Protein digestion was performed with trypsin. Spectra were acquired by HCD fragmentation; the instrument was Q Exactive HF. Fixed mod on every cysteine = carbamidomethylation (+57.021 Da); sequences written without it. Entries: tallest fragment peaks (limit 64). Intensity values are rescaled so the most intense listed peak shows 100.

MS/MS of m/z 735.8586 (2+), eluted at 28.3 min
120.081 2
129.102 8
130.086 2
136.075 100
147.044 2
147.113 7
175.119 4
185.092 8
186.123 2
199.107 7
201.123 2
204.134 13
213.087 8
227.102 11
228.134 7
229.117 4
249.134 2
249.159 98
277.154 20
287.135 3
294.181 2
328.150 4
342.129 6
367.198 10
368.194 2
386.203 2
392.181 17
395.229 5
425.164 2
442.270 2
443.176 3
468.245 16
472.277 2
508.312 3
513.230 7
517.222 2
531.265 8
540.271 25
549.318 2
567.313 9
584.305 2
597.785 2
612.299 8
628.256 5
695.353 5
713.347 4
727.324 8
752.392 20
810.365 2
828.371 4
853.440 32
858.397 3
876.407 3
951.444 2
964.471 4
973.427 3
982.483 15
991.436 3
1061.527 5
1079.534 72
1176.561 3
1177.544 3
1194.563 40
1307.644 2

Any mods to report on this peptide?
No, there is none to report.

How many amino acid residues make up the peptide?
Number of residues: 13.

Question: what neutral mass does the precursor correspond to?
By the relation M = (m/z − 1.00728) × 2, M is 1469.703 Da.

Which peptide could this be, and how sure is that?
1. YIDPETGQVTYGK [high]

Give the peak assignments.
147.113 (y1), 204.134 (y2), 367.198 (y3), 468.245 (y4), 567.313 (y5), 752.392 (y7), 853.440 (y8), 982.483 (y9), 1079.534 (y10), 540.271 (y10^2+), 1194.563 (y11), 597.785 (y11^2+), 1307.644 (y12), 277.154 (b2), 392.181 (b3), 129.102 (y1-H2O), 130.086 (y1-NH3), 186.123 (y2-H2O), 964.471 (y9-H2O), 1061.527 (y10-H2O), 531.265 (y10-H2O^2+), 1176.561 (y11-H2O), 1177.544 (y11-NH3), 249.159 (a2), 185.092 (internal-DP-CO), 199.107 (internal-PE-CO), 201.123 (internal-VT), 213.087 (internal-DP), 227.102 (internal-PE), 228.134 (internal-QV), 229.117 (internal-ID), 287.135 (internal-TGQ), 328.150 (internal-PET), 342.129 (internal-DPE), 386.203 (internal-TGQV), 443.176 (internal-DPET), 513.230 (internal-PETGQ), 612.299 (internal-PETGQV), 136.075 (Y immonium)

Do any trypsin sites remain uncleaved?
No site was missed.

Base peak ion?
m/z 136.075 is identified as Y immonium, representing the immonium ion of tyrosine.